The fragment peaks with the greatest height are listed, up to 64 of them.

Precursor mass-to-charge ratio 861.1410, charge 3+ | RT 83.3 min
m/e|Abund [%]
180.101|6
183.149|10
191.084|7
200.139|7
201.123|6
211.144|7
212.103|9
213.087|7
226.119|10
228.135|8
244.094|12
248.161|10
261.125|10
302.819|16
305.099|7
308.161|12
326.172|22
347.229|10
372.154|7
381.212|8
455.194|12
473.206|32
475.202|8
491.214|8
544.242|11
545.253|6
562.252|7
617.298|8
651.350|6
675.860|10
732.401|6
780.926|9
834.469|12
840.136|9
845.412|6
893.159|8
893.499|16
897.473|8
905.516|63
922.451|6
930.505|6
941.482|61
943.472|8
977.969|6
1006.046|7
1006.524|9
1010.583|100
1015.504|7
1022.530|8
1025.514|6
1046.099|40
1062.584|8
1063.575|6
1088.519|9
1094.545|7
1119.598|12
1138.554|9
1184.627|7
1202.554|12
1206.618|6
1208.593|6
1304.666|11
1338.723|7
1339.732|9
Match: ETLM(ox)APIPFARPQDLGPTVAIVTK [90%]
Modifications: oxidation on M4
Share of listed intensity explained: 38%
Backbone bonds with an ion: 5 of 23
Measured neutral mass: 2580.401 Da
Assignments:
- y(2), 248.161
- y(3), 347.229
- y(17)^2+, 905.516
- y(19)^2+, 1010.583
- y(20)^2+, 1046.099
- b(4), 491.214
- b(5), 562.252
- b(2)-H2O, 213.087
- b(3)-H2O, 326.172
- b(4)-H2O, 473.206
- b(5)-H2O, 544.242

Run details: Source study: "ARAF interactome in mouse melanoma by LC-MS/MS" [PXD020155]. In terms of species, the sample is from Mus musculus. The sample: strain: NRAS-mutated mouse melanoma cells; material: cultured melanoma cells; medium: HAM F-12 with 10% fetal bovine serum; extract: anti-ARAF immunoprecipitation, on-bead tryptic digest. The proteins underwent trypsin digestion. Instrument = Q Exactive HF-X; fragmentation = HCD.